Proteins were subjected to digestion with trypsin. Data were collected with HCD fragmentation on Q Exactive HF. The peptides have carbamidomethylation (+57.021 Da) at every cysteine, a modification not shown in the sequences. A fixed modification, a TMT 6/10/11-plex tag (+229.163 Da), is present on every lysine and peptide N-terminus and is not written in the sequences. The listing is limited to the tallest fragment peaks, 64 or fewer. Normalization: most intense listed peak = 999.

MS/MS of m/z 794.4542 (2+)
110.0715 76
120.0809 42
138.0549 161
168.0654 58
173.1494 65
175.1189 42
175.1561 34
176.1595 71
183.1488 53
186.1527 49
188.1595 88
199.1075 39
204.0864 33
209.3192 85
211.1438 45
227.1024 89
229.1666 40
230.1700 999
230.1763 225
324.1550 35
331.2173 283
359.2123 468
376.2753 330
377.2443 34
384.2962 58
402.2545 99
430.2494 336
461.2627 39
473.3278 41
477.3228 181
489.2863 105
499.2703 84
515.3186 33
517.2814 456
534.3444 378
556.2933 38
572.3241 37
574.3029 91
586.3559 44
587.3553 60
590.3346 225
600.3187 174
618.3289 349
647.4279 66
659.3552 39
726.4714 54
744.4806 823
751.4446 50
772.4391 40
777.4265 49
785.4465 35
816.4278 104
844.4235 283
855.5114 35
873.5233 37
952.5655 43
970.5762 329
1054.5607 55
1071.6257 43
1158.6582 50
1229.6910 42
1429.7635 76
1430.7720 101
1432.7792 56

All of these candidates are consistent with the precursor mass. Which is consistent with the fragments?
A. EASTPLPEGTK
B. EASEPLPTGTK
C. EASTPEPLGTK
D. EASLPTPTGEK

Answer: C

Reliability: near certain
Explained peaks: y1 (376.2753); y2 (477.3228); y3 (534.3444); y4 (647.4279); y5 (744.4806); y6 (873.5233); y7 (970.5762); y8 (1071.6257); y9 (1158.6582); y10 (1229.6910); b1 (359.2123); b2 (430.2494); b3 (517.2814); b4 (618.3289); b6 (844.4235); b8 (1054.5607); y5-H2O (726.4714); y6-H2O (855.5114); y7-H2O (952.5655); b3-H2O (499.2703); b4-H2O (600.3187); a1 (331.2173); a2 (402.2545); a3 (489.2863); a4 (590.3346); a6 (816.4278); p-H2O++ (785.4465); int PL-CO (183.1488); int TP (199.1075); int PL (211.1438); int PE (227.1024); int PEP (324.1550); whole tag (230.1700)